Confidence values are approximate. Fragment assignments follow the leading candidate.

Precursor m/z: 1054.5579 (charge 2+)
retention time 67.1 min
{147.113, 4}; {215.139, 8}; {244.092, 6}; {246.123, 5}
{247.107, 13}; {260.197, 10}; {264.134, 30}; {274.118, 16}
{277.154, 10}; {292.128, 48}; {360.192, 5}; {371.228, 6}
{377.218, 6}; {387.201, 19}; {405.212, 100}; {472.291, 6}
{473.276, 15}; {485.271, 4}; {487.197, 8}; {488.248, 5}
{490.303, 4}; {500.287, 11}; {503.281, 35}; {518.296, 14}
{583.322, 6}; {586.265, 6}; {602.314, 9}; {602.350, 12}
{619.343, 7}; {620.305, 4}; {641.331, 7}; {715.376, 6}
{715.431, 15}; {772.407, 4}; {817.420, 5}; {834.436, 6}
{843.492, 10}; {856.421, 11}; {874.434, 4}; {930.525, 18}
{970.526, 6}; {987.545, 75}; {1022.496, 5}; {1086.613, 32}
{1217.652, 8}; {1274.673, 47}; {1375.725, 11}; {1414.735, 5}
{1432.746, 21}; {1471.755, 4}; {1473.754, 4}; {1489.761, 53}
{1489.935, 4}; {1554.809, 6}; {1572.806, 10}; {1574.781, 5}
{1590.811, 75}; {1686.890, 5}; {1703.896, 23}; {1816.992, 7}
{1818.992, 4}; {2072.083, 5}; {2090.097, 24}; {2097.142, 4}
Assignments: 147.113 y1 +K; 260.197 y2 +I; 503.281 y4 +NE; 602.350 y5 +V; 715.431 y6 +L; 843.492 y7 +Q; 930.525 y8 +S; 987.545 y9 +G; 1086.613 y10 +V; 1217.652 y11 +M; 1274.673 y12 +G; 1375.725 y13 +T; 1432.746 y14 +G; 1489.761 y15 +G; 1590.811 y16 +T; 1703.896 y17 +I; 1816.992 y18 +L; 292.128 b2 +QY; 405.212 b3 +L; 518.296 b4 +I; 619.343 b5 +T; 834.436 b8 +GGT; 1022.496 b10 +GM; 371.228 y3-18; 485.271 y4-18; 970.526 y9-17; 1414.735 y14-18; 1471.755 y15-18; 1572.806 y16-18; 274.118 b2-18; 387.201 b3-18; 500.287 b4-18; 602.314 b5-17; 715.376 b7-18; 874.434 b9-17; 264.134 a2; 377.218 a3; 490.303 a4; 215.139 int(IT); 244.092 int(NE); 277.154 int(YL)
Ranking:
- QYLITGGTGMVGSQLVNEIK, probability 0.99
Modifications: none
Molecular formula: C92H154N24O30S
Error: +1.4 ppm
Bonds covered: 17 of 19
From protein: Epimerase family protein SAV0769 (SAV0769, Q99VK8)
Location: 3-22
Species: Staphylococcus aureus
Measured neutral mass: 2107.101 Da
Order not shown by the fragments: Q1-Y2, N17-E18

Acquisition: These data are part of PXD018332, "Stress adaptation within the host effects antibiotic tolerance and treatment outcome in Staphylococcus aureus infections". Sample species: Staphylococcus aureus. Conditions of this sample: extract: insoluble protein fraction, trypsin digest. Protease: trypsin. The instrument used was Q Exactive.